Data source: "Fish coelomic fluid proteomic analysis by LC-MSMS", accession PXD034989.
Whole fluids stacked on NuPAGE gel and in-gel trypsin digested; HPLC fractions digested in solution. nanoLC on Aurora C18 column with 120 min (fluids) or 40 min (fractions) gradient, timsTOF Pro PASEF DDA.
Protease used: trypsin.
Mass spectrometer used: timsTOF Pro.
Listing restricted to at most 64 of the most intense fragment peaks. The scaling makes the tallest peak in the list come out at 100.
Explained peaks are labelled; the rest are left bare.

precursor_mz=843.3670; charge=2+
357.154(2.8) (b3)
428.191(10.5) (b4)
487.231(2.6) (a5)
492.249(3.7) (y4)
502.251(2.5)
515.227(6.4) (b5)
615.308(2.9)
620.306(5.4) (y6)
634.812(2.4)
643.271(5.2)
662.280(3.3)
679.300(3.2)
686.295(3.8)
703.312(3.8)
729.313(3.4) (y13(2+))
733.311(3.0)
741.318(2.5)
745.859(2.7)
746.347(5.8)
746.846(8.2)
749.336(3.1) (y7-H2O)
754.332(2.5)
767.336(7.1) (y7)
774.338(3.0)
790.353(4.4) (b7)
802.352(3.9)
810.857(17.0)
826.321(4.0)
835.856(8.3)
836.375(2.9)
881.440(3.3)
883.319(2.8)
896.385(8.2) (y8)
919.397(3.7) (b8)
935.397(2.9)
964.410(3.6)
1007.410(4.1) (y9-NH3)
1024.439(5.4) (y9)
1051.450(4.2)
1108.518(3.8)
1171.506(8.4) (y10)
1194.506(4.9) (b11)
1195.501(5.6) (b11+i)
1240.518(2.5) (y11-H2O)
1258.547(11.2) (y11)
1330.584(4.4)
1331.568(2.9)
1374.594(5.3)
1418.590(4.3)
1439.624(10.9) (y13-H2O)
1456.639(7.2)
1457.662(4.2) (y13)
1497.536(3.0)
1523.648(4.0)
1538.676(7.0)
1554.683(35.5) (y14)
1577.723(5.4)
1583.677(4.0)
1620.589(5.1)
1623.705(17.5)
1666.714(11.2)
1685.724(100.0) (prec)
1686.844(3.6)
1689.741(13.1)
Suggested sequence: MPQASFQEM[+15.9949]AGMVDK
Assignment confidence: 99%
Chemical formula: C70H112N18O24S3; Theoretical neutral mass: 1684.7259 Da; Backbone bonds with an ion: 10 of 14; Precursor neutral mass: 1684.719 Da; Residues whose order the peaks leave open: A10-G11, M12-K15